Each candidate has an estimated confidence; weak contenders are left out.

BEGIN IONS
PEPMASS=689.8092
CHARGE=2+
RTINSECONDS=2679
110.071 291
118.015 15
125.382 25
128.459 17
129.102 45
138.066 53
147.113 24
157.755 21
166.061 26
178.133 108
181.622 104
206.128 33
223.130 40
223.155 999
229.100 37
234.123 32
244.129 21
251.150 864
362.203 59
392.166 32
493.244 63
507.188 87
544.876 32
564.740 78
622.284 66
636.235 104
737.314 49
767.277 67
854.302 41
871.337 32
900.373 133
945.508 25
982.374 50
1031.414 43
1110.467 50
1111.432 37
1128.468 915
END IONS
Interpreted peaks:
ion	m/z
Imm-H	110.071
y1-H2O	129.102
y1	147.113
a2	223.155
int. PM	229.100
b2	251.150
y3	362.203
int. PMY	392.166
y4	493.244
int. PMYD	507.188
y9++	564.740
y5	622.284
int. PMYDE	636.235
y6	737.314
int. PMYDEM	767.277
y7	900.373
y8	1031.414
y9-H2O	1110.467
y9-NH3	1111.432
y9	1128.468
Leading candidate: HLPMYDEMSQK - very strong, 99%
Modified residues: none
Chemical formula: C59H91N15O19S2
Matched intensity: 86%
Cleavages seen: 8 of 10
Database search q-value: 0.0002
Neutral mass: 1377.604 Da
Order taken from the database: H1-L2, S9-Q10

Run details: Sample source (organism): Arabidopsis thaliana. Sample conditions: genotype: DCS3 overexpression (HA tag); treatment: immunoprecipitation bait DCS3 (HA tag). Digestion: trypsin. Data were collected with HCD fragmentation on Orbitrap Fusion.